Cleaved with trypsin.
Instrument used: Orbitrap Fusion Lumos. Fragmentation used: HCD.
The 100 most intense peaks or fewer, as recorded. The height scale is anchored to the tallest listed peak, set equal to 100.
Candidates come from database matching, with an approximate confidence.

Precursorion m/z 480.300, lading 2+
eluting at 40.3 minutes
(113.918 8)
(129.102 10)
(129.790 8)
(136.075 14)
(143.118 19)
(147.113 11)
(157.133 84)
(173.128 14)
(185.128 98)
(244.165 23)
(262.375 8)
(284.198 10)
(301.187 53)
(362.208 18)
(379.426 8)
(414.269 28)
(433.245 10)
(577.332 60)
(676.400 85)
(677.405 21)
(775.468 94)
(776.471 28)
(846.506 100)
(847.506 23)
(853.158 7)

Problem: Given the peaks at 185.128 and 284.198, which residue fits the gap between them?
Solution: The separation is 99.070, consistent with valine (V) at residue mass 99.068.

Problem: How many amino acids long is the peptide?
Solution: A total of 9 residues.

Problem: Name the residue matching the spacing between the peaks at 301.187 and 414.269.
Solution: They sit 113.082 apart, and that matches leucine or isoleucine (L/I) (residue mass 113.084).

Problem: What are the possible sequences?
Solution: IAVVYIGPK, very high

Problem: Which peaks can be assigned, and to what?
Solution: y8 at 846.506 | b2 at 185.128 | y7 at 775.468 | y6 at 676.400 | a2 at 157.133 | y5 at 577.332 | y3 at 301.187 | y7 iso1 at 776.471 | y4 at 414.269 | y2 at 244.165 | y8 iso1 at 847.506 | y6 iso1 at 677.405 | int. VVY at 362.208 | Imm-Y at 136.075 | y1 at 147.113 | b3 at 284.198 | int. AVVY at 433.245 | y1-H2O at 129.102